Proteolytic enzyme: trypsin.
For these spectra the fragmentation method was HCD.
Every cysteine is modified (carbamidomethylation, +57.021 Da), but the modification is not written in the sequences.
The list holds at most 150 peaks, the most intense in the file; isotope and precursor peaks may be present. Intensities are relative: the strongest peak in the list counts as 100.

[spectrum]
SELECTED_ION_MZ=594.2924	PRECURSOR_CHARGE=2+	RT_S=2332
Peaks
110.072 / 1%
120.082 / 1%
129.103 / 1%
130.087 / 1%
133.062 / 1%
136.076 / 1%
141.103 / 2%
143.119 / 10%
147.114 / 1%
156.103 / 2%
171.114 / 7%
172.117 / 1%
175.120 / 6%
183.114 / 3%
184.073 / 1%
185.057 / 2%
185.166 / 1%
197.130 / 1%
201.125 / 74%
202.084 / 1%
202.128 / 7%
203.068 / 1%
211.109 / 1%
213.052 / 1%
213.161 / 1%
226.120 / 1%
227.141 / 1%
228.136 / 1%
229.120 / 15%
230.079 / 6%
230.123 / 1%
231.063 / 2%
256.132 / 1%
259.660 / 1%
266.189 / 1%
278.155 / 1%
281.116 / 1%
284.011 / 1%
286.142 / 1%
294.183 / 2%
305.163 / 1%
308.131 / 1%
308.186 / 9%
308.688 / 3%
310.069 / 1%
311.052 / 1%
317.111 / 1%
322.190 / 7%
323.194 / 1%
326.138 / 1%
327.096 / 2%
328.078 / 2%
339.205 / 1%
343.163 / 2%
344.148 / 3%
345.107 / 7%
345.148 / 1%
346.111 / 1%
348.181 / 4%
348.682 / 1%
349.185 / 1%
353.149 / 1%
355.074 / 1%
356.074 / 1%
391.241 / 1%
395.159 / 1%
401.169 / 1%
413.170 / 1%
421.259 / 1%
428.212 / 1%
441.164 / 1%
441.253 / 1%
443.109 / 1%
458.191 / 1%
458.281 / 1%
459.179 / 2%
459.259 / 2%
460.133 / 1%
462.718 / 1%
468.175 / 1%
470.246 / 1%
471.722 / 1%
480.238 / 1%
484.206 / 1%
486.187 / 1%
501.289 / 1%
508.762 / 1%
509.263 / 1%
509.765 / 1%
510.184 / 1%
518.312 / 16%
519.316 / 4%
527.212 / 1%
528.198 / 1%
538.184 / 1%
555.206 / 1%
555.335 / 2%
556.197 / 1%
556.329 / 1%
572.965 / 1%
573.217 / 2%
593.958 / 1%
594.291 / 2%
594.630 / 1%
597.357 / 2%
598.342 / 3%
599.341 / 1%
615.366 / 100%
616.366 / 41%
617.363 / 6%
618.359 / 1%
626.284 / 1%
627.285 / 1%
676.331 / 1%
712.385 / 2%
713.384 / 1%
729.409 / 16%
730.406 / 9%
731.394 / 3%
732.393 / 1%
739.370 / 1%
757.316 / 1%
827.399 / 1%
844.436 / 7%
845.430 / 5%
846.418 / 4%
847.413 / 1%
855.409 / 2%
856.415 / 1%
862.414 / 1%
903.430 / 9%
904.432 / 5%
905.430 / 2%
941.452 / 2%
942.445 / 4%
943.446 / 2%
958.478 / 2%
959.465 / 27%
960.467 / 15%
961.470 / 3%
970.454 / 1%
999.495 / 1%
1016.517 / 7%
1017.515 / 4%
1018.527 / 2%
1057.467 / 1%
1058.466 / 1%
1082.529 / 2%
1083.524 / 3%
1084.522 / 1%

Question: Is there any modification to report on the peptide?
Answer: Yep: deamidation on N3.

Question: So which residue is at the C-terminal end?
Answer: R = arginine.

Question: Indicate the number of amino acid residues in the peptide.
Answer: Length: 10 residues.

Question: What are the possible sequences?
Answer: DIN[+0.9840]DNPPVFR
Confidence: 99%

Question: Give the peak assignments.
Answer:
- 120.08: immonium F
- 175.12: y1
- 197.13: internal PV
- 201.13: a2
- 202.08: internal DN-CO
- 202.13: a2 iso1
- 203.07: internal N[+0.9840]D-CO
- 211.11: b2-H2O
- 229.12: b2
- 230.08: internal DN
- 230.12: b2 iso1
- 231.06: internal N[+0.9840]D
- 294.18: internal PPV
- 305.16: y2-NH3
- 308.19: y5^2
- 308.69: y5^2 iso1
- 322.19: y2
- 323.19: y2 iso1
- 326.14: b3-H2O
- 344.15: b3
- 345.11: internal N[+0.9840]DN
- 346.11: internal N[+0.9840]DN iso1
- 421.26: y3
- 441.16: b4-H2O
- 441.25: internal PPVF
- 458.19: internal IN[+0.9840]DN
- 459.18: b4
- 471.72: y8-NH3^2
- 480.24: y8^2
- 501.29: y4-NH3
- 518.31: y4
- 519.32: y4 iso1
- 555.21: b5-H2O
- 556.20: b5-NH3
- 573.22: b5
- 594.29: p^2
- 598.34: y5-NH3
- 599.34: y5-NH3 iso1
- 615.37: y5
- 616.37: y5 iso1
- 712.39: y6-NH3
- 713.38: y6-NH3 iso1
- 729.41: y6
- 730.41: y6 iso1
- 844.44: y7
- 941.45: y8-H2O
- 942.45: y8-NH3
- 943.45: y8-NH3 iso1
- 959.47: y8
- 960.47: y8 iso1
- 961.47: y8 iso2

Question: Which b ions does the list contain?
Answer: b2, b3, b4 and b5.

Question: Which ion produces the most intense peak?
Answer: At m/z 615.366: y5, corresponding to the last 5 residues (PPVFR), charge 1+.